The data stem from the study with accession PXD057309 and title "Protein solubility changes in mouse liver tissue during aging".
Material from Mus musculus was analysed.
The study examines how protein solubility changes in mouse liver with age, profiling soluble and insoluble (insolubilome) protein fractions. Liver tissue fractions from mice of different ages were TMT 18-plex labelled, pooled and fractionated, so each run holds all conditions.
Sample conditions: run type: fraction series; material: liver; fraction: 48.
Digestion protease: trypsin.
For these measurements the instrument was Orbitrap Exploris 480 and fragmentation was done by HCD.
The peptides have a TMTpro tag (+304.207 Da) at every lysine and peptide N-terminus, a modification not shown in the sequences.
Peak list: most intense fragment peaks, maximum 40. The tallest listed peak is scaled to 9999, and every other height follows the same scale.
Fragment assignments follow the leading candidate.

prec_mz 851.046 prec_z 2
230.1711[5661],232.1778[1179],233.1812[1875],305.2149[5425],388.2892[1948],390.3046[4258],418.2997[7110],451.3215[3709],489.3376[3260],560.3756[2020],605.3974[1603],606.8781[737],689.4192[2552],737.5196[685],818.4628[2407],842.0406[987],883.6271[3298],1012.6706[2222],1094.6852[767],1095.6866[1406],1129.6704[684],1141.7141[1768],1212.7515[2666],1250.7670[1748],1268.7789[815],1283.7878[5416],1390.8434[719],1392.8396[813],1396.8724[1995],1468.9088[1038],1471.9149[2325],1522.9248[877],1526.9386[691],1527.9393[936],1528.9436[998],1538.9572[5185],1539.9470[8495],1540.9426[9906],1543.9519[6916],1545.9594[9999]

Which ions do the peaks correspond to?
451.3215 -> y1; 883.6271 -> y2; 1012.6706 -> y3; 1141.7141 -> y4; 1212.7515 -> y5; 606.8781 -> y5++; 1283.7878 -> y6; 418.2997 -> b1; 489.3376 -> b2; 560.3756 -> b3; 689.4192 -> b4; 818.4628 -> b5; 1250.7670 -> b6; 390.3046 -> a1; 842.0406 -> parent-H2O++; 305.2149 -> intact tag

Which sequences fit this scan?
IAAEEKK [very strong]

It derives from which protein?
ATP synthase F(0) complex subunit e, mitochondrial (Atp5me, Q06185), residues 43 to 49.

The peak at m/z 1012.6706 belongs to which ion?
Assignment for m/z 1012.6706: y3, i.e. the last 3 residues (EKK), charge 1+.

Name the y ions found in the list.
y1, y2, y3, y4, y5 and y6.